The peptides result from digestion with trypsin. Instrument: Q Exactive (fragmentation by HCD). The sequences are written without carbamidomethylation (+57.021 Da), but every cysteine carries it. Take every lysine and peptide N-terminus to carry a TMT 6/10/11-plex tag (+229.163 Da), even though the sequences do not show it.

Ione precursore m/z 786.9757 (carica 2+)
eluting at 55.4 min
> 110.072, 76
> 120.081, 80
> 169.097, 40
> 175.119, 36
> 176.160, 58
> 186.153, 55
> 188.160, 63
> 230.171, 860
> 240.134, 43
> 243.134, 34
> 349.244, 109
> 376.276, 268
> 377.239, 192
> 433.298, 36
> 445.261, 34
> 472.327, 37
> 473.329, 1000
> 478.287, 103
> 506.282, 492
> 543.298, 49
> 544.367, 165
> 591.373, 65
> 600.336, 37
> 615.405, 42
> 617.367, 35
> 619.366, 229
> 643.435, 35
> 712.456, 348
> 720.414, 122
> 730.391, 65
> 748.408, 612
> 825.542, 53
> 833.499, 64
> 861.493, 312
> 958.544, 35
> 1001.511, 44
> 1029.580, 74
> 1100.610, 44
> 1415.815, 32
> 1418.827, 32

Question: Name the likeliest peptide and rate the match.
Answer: FEIELPAAPK
Chance of being right: 0.99

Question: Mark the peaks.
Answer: 473.329 (y2), 230.171 (whole tag), 748.408 (b4), 506.282 (b2), 712.456 (y5), 861.493 (b5), 376.276 (y1), 619.366 (b3), 377.239 (b1), 544.367 (y3), 720.414 (a4), 349.244 (a1), 478.287 (a2), 120.081 (imm. F), 1029.580 (b7), 591.373 (a3), 730.391 (b4-H2O), 833.499 (a5), 825.542 (y6), 1100.610 (b8), 240.134 (PAA internal), 615.405 (y4), 169.097 (PA internal), 958.544 (b6), 243.134 (EI internal)

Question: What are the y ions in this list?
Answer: y1, y2, y3, y4, y5 and y6.